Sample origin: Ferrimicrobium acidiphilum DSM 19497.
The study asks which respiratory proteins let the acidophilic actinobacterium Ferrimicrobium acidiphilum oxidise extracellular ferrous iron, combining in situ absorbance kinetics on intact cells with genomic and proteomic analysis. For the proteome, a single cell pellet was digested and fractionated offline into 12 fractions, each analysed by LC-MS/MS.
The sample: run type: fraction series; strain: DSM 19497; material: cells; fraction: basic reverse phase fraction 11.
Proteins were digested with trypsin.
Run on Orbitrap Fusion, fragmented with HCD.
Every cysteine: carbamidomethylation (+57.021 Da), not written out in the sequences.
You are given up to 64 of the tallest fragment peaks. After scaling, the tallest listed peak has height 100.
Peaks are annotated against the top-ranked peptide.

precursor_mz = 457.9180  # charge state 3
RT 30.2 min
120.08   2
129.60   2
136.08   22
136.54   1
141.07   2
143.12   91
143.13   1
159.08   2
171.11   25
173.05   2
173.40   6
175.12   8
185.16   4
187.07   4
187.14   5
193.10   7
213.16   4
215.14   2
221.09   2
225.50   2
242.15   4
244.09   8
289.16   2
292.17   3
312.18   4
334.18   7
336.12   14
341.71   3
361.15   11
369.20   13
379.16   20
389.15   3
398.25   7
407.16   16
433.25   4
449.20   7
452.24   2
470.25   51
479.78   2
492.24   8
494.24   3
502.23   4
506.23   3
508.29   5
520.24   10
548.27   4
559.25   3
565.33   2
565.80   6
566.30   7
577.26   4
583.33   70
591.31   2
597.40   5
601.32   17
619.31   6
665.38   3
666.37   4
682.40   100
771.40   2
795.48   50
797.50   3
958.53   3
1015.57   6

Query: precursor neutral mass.
1370.732 Da, where the mass equals 3 times (m/z − 1.00728).

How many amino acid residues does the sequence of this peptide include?
13 amino acid residues.

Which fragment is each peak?
Y immonium = 136.08, int TG-18 = 141.07, a2 = 143.12, int TG = 159.08, b2 = 171.11, y1 = 175.12, int IV-28 = 185.16, int AD = 187.07, int IT-28 = 187.14, int GY-28 = 193.10, int IV = 213.16, int IT = 215.14, int GY = 221.09, b3 = 242.15, int ADG = 244.09, y5^2 = 292.17, y2 = 312.18, int GYI = 334.18, int DGY = 336.12, y6^2 = 341.71, y3 = 369.20, y7^2 = 398.25, int ADGY = 407.16, int GYIV = 433.25, int DGYI = 449.20, precursor-17^3 = 452.24, y4 = 470.25, y8^2 = 479.78, y9^2 = 508.29, b6-18 = 559.25, y5-18 = 565.33, y10^2 = 565.80, y5-17 = 566.30, b6 = 577.26, y5 = 583.33, y11^2 = 601.32, y6-17 = 665.38, y6 = 682.40, b8-18 = 771.40, y7 = 795.48, y9 = 1015.57

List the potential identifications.
GLADGYIVITGHR
Confidence: very strong, 99%
Other candidates: none found

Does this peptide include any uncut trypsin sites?
None were missed.

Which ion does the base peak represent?
The peak at m/z 682.40 is y6: the last 6 residues (VITGHR), charge 1+.